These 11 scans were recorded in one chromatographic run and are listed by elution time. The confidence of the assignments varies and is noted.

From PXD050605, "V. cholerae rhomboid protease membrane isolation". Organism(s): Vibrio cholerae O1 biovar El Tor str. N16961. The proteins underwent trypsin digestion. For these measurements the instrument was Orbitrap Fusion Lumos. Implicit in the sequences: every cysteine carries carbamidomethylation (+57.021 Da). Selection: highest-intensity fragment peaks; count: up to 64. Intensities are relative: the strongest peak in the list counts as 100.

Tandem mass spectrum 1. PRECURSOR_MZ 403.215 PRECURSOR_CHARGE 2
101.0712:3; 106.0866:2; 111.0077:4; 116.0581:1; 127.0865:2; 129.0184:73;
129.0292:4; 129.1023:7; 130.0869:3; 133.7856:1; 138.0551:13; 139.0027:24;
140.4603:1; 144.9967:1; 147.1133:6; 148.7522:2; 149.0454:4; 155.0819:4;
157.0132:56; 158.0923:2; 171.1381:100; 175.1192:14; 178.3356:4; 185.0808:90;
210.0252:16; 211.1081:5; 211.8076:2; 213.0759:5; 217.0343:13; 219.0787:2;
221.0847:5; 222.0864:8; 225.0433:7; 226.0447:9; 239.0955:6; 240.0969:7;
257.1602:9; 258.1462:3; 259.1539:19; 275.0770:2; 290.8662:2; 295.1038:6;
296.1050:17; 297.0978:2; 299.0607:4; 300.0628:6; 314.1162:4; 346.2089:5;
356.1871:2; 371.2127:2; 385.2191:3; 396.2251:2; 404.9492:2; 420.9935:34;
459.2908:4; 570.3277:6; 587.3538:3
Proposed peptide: AM(ox)QLAQK - strong
Formula: C33H60N10O11S; Intensity explained: 9%; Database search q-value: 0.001
Fragment assignments: 101.07 imm(Q) | 129.10 y1-H2O | 130.09 y1-NH3 | 147.11 y1 | 155.08 b2-CH4SO | 219.08 b2 | 257.16 y2-H2O | 258.15 y2-NH3 | 346.21 y3 | 396.23 b4-CH4SO | 459.29 y4 | 570.33 y5-NH3 | 587.35 y5

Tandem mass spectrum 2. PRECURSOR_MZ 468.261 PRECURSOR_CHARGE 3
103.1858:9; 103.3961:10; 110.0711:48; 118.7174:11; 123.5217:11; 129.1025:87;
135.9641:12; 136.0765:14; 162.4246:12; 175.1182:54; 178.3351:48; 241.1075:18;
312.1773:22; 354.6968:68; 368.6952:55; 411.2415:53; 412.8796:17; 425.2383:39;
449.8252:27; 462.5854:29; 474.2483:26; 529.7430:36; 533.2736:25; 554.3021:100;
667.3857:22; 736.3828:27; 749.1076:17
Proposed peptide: KRAENHILEHR - strong
Formula: C59H99N23O17; Intensity explained: 44%; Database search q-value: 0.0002
Fragment assignments: 110.07 imm(H) | 175.12 y1 | 312.18 y2 | 368.70 b6 2+ | 425.24 b7 2+ | 462.59 parent-NH3 3+ | 554.30 y4 | 667.39 y5 | 736.38 b6

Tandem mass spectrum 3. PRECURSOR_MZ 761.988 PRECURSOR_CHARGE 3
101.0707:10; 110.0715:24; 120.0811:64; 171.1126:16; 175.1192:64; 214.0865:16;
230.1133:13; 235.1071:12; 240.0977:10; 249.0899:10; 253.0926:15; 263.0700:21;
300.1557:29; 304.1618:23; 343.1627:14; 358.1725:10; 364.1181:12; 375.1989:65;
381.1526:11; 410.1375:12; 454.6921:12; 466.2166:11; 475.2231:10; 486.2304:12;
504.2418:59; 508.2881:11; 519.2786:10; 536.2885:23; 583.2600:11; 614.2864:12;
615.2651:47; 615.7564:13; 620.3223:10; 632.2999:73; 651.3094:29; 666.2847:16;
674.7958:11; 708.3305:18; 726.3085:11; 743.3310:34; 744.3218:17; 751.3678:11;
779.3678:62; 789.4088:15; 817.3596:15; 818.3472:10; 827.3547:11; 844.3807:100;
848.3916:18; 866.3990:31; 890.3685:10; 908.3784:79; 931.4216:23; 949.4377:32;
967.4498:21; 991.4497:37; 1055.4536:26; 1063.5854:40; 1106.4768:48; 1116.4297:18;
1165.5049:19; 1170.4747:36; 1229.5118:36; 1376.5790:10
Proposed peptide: LGEVHDGASTM(ox)DFM(ox)EQEAER - very strong
Formula: C92H142N26O38S2; Intensity explained: 81%; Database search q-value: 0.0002
Fragment assignments: 101.07 imm(Q) | 110.07 imm(H) | 120.08 imm(F) | 171.11 b2 | 175.12 y1 | 249.09 int(TM(ox)) | 253.09 int(HD) | 263.07 int(M(ox)D) | 300.16 b3 | 304.16 y2 | 358.17 y3-NH3 | 364.12 int(TM(ox)D) | 375.20 y3 | 381.15 int(HDGA) | 410.14 int(M(ox)DF) | 454.69 y7 2+ | 475.22 b10-H2O 2+ | 486.23 y4-H2O | 504.24 y4 | 508.29 a5 | 536.29 b5 | 614.29 y5-H2O | 615.27 b12 2+ | 632.30 y5 | 651.31 b6 | 708.33 b7 | 743.33 y6-H2O | 744.32 y6-NH3 | 779.37 b8 | 844.38 y7-CH4SO | 848.39 b9-H2O | 866.40 b9 | 890.37 y7-H2O | 908.38 y7 | 949.44 b10-H2O | 967.45 b10 | 991.45 y8-CH4SO | 1055.45 y8 | 1106.48 y9-CH4SO | 1165.50 b12-CH4SO | 1170.47 y9 | 1229.51 b12 | 1376.58 b13

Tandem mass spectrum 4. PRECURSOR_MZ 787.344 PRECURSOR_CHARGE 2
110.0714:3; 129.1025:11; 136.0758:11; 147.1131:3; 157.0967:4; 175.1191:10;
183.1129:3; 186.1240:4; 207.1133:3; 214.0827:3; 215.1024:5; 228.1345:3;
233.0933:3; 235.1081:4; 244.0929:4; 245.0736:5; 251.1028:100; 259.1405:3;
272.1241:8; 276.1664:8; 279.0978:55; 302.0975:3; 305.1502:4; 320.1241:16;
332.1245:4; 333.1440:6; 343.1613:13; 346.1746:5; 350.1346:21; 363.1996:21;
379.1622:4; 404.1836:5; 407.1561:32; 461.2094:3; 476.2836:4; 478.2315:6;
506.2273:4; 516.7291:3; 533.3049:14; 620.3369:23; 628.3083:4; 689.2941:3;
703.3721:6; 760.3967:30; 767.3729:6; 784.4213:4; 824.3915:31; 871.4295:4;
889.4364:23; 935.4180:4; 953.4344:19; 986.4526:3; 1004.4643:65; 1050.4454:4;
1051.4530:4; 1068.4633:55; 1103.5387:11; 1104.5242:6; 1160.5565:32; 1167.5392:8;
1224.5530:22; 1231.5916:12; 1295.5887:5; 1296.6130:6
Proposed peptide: DYAGVDEGM(ox)SGLSTR - very strong
Formula: C63H100N18O27S; Intensity explained: 89%; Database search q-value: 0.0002
Fragment assignments: 129.10 int(GV-CO) | 136.08 imm(Y) | 157.10 int(GV) | 175.12 y1 | 207.11 int(YA-CO) | 215.10 int(VD) | 228.13 int(AGV) | 235.11 int(YA) | 251.10 a2 | 259.14 y2-NH3 | 272.12 int(GVD) | 276.17 y2 | 279.10 b2 | 302.10 int(DEG) | 332.12 b3-H2O | 343.16 int(AGVD) | 346.17 y3-NH3 | 350.13 b3 | 363.20 y3 | 379.16 a4 | 404.18 y8-NH3 2+ | 407.16 b4 | 476.28 y4 | 478.23 a5 | 506.23 b5 | 533.30 y5 | 620.34 y6 | 703.37 y7-CH4SO | 760.40 y8-CH4SO | 767.37 y7 | 824.39 y8 | 889.44 y9-CH4SO | 935.42 y9-H2O | 953.43 y9 | 1004.46 y10-CH4SO | 1050.45 y10-H2O | 1051.45 y10-H2O isotope | 1068.46 y10 | 1103.54 y11-CH4SO | 1160.56 y12-CH4SO | 1167.54 y11 | 1224.55 y12 | 1231.59 y13-CH4SO | 1295.59 y13

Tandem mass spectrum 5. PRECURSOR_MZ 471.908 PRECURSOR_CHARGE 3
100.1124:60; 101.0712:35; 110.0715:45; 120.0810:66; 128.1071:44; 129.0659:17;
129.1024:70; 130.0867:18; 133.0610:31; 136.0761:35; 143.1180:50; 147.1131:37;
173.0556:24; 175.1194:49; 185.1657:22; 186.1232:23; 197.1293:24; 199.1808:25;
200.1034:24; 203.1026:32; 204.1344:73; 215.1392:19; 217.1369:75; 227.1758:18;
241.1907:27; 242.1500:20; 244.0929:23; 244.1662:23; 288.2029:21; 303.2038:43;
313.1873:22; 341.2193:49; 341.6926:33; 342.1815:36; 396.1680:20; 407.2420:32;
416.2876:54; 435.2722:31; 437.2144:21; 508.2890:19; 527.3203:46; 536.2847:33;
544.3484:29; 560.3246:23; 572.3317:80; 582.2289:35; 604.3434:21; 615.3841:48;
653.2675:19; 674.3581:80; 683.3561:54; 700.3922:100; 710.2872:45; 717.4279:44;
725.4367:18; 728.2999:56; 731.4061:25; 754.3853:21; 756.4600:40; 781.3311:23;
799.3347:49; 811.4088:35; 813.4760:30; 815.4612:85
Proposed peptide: EFHADAGAAQLVGK - very strong
Formula: C62H96N18O20; Intensity explained: 39%; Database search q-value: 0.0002
Fragment assignments: 101.07 imm(Q) | 110.07 imm(H) | 120.08 imm(F) | 129.10 y1-H2O | 130.09 y1-NH3 | 147.11 y1 | 186.12 y2-H2O | 200.10 int(AGA) | 204.13 y2 | 244.09 int(DAG) | 303.20 y3 | 313.19 int(AQL) | 341.22 int(QLV) | 396.17 b3-H2O | 416.29 y4 | 527.32 y5-NH3 | 544.35 y5 | 582.23 b5-H2O | 615.38 y6 | 653.27 b6-H2O | 710.29 b7-H2O | 728.30 b7 | 781.33 b8-H2O | 799.33 b8
Likely co-fragmented peptide: MLQHFIR, 2+, precursor 472.76. Ions: 175.12 y1 | 288.20 y2 | 435.27 y3 | 572.33 y4 | 700.39 y5 | 813.48 y6

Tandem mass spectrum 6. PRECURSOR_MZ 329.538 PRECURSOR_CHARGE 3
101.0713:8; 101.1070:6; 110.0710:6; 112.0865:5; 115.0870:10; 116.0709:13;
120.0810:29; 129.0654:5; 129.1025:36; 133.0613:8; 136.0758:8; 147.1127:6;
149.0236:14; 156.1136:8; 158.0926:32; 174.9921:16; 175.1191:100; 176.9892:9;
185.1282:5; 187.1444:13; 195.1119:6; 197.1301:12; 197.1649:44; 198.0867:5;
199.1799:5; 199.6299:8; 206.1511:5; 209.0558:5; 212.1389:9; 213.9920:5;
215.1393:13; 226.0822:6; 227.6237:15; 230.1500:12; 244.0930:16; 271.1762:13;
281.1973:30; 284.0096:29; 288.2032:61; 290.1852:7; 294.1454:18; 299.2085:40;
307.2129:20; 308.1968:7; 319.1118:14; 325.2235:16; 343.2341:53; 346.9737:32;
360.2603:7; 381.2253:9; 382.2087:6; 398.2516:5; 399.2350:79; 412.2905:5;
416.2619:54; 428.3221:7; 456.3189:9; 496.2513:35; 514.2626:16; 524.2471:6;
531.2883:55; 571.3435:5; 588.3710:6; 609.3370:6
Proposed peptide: KTLIDQLR - very strong
Formula: C43H79N13O13; Intensity explained: 52%; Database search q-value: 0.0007
Fragment assignments: 101.07 imm(Q) | 101.11 a1 | 112.09 imm(R-NH3) | 158.09 y1-NH3 | 175.12 y1 | 187.14 int(TL-CO) | 197.13 int(TL-H2O) | 212.14 b2-H2O | 215.14 int(TL) | 230.15 b2 | 244.09 int(DQ) | 271.18 y2-NH3 | 288.20 y2 | 325.22 b3-H2O | 343.23 b3 | 398.25 y3-H2O | 399.24 y3-NH3 | 416.26 y3 | 428.32 a4 | 456.32 b4 | 514.26 y4-NH3 | 531.29 y4 | 571.34 b5

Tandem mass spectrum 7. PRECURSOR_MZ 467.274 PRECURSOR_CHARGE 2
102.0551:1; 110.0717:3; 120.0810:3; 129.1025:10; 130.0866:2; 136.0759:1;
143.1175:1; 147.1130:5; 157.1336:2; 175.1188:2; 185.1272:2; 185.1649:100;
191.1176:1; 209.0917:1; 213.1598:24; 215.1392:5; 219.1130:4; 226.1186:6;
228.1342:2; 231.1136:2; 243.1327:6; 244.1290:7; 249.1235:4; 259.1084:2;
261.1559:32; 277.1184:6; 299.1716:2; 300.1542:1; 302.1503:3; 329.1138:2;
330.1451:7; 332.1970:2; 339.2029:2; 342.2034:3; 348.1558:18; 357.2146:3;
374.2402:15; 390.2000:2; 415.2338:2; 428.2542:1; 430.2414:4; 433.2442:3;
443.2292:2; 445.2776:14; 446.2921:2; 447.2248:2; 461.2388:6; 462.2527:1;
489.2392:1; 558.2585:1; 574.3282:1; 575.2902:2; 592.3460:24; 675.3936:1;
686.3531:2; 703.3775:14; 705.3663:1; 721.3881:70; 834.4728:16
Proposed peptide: VIEFALNK - very strong
Formula: C44H72N10O12; Intensity explained: 89%; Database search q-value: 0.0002
Fragment assignments: 102.06 imm(E) | 120.08 imm(F) | 129.10 y1-H2O | 130.09 y1-NH3 | 147.11 y1 | 157.13 int(AL-CO) | 185.13 int(AL) | 185.16 a2 | 191.12 int(FA-CO) | 213.16 b2 | 215.14 int(IE-CO) | 219.11 int(FA) | 228.13 int(LN) | 243.13 int(IE) | 244.13 y2-NH3 | 249.12 int(EF-CO) | 259.11 int(EF-H2O) | 261.16 y2 | 277.12 int(EF) | 299.17 int(ALN) | 330.15 int(EFA-H2O) | 332.20 int(FAL) | 342.20 b3 | 348.16 int(EFA) | 357.21 y3-NH3 | 374.24 y3 | 390.20 int(IEF) | 428.25 y4-NH3 | 445.28 y4 | 461.24 int(IEFA) | 592.35 y5 | 703.38 y6-H2O | 721.39 y6 | 834.47 y7

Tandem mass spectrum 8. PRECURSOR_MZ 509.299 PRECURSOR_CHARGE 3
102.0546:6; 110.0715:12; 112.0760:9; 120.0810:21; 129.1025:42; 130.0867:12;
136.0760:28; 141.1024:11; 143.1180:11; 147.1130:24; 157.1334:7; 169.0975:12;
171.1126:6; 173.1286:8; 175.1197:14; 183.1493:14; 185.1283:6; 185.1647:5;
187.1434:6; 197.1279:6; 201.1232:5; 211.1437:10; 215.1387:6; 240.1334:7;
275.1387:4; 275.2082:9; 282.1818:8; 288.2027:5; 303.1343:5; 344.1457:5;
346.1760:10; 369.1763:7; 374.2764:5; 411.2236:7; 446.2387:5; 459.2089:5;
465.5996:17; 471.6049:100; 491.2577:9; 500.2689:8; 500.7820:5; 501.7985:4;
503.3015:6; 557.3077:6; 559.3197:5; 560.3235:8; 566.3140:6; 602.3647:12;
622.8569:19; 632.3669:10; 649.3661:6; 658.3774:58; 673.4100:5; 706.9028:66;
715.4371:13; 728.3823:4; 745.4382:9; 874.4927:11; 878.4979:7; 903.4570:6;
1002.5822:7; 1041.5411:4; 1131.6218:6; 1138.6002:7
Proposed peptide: LPALEKELEEVKK - very strong
Formula: C69H120N16O22; Intensity explained: 58%; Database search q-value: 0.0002
Fragment assignments: 102.05 imm(E) | 129.10 y1-H2O | 130.09 y1-NH3 | 147.11 y1 | 183.15 a2 | 211.14 b2 | 275.21 y2 | 282.18 b3 | 374.28 y3 | 411.22 int(PALE) | 471.60 y12 3+ | 500.27 int(LEKE) | 501.80 y8 2+ | 503.30 parent-H2O 3+ | 557.31 y9-H2O 2+ | 566.31 y9 2+ | 622.86 y10 2+ | 632.37 y5 | 649.37 y11-H2O 2+ | 658.38 y11 2+ | 706.90 y12 2+ | 745.44 y6 | 874.49 y7 | 1002.58 y8 | 1131.62 y9

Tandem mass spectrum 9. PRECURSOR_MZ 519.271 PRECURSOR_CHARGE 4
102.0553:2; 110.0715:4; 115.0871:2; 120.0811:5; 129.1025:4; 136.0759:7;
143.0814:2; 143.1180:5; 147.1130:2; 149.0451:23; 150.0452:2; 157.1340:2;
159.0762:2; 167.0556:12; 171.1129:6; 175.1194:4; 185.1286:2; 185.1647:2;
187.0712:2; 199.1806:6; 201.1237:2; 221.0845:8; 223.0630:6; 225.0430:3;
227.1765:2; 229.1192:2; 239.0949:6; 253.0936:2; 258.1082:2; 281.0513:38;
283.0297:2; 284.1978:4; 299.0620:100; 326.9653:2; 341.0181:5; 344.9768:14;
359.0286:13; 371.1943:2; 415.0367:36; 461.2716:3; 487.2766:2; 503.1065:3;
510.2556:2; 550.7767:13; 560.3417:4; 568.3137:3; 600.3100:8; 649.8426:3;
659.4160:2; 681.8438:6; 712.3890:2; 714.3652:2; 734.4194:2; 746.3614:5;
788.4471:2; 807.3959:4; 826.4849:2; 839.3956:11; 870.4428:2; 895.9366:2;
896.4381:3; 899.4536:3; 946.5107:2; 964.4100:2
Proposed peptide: VALLGEEYVGMRPTM(ox)HVR - weak; else VALLGEEYVGM(ox)RPTMHVR - weak
The peaks do not settle the modification site.
Fragment assignments, taking the likeliest candidate: 102.06 imm(E) | 110.07 imm(H) | 136.08 imm(Y) | 143.12 a2 | 171.11 b2 | 175.12 y1 | 284.20 b3 | 550.78 y9 2+ | 568.31 y10-CH4SO 2+ | 600.31 y10 2+ | 649.84 y11-CH4SO 2+ | 681.84 y11 2+ | 712.39 b7 | 714.37 y12-CH4SO 2+ | 746.36 y12 2+ | 807.40 y14-CH4SO 2+ | 839.40 y14 2+ | 895.94 y15 2+ | 896.44 y15 2+ isotope

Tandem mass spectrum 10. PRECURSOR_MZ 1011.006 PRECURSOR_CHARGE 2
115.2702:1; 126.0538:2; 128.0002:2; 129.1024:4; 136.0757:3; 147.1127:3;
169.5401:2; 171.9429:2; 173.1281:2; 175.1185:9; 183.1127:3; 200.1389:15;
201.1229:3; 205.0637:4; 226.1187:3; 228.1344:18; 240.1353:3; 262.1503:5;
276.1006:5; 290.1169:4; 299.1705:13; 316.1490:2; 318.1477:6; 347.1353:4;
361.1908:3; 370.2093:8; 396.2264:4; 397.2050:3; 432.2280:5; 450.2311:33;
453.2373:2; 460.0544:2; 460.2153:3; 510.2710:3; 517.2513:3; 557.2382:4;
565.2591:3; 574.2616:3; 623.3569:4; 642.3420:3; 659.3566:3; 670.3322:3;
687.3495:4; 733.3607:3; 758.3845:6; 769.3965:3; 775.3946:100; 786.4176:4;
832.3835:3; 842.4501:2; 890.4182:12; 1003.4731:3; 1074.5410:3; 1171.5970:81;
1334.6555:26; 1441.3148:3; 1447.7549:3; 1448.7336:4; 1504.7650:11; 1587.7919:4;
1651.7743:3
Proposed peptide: NIAAM(ox)GLYPAIDPLDSTSR - very strong
Formula: C87H141N23O30S; Intensity explained: 83%; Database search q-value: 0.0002
Fragment assignments: 136.08 imm(Y) | 175.12 y1 | 200.14 a2 | 205.06 int(M(ox)G) | 228.13 b2 | 262.15 y2 | 276.10 int(AM(ox)G) | 290.12 int(AAM(ox)) | 299.17 b3 | 316.15 int(LDS) | 318.15 int(M(ox)GL) | 370.21 b4 | 397.21 int(PAID) | 432.23 y4-H2O | 450.23 y4 | 510.27 b6-CH4SO | 517.25 b5 | 557.24 b6-NH3 | 565.26 y5 | 574.26 b6 | 659.36 a7 | 670.33 b7-NH3 | 687.35 b7 | 775.39 y7 | 786.42 b8-CH4SO | 890.42 y8 | 1074.54 y10 | 1171.60 y11 | 1334.66 y12 | 1447.75 y13 | 1504.77 y14 | 1587.79 y15-CH4SO | 1651.77 y15

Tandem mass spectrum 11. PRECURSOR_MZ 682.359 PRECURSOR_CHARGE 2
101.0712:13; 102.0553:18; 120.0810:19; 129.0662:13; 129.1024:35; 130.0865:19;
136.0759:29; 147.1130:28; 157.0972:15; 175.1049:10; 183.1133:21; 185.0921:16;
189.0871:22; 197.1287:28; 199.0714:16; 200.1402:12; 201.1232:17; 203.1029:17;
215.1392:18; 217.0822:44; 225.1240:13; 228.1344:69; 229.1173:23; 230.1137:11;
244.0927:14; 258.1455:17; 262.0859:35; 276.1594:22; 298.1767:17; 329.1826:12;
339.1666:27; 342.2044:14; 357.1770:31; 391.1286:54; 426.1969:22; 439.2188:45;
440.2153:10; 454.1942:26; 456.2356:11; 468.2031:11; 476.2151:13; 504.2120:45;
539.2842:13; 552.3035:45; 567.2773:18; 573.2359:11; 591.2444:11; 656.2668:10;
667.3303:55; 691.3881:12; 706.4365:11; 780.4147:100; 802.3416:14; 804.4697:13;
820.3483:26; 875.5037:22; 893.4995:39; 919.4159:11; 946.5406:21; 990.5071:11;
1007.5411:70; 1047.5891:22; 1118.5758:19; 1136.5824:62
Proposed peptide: AGVENLLDLYEK - very strong
Formula: C61H98N14O21; Intensity explained: 59%; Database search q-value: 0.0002
Fragment assignments: 101.07 a2 | 102.06 imm(E) | 129.07 b2 | 129.10 y1-H2O | 130.09 y1-NH3 | 136.08 imm(Y) | 147.11 y1 | 157.10 int(GV) | 200.14 a3 | 201.12 int(VE-CO) | 228.13 b3 | 229.12 int(VE) | 244.09 int(EN) | 258.15 y2-H2O | 276.16 y2 | 329.18 a4 | 339.17 b4-H2O | 342.20 int(LLD) | 357.18 b4 | 439.22 y3 | 454.19 b5-NH3 | 552.30 y4 | 567.28 b6-NH3 | 667.33 y5 | 780.41 y6 | 893.50 y7 | 990.51 y8-NH3 | 1007.54 y8 | 1118.58 y9-H2O | 1136.58 y9
Likely co-fragmented peptide: TTLTAAICTVLAK, 2+, precursor 681.89. Ions: 203.10 b2 | 804.47 y7 | 875.50 y8 | 946.54 y9 | 1047.59 y10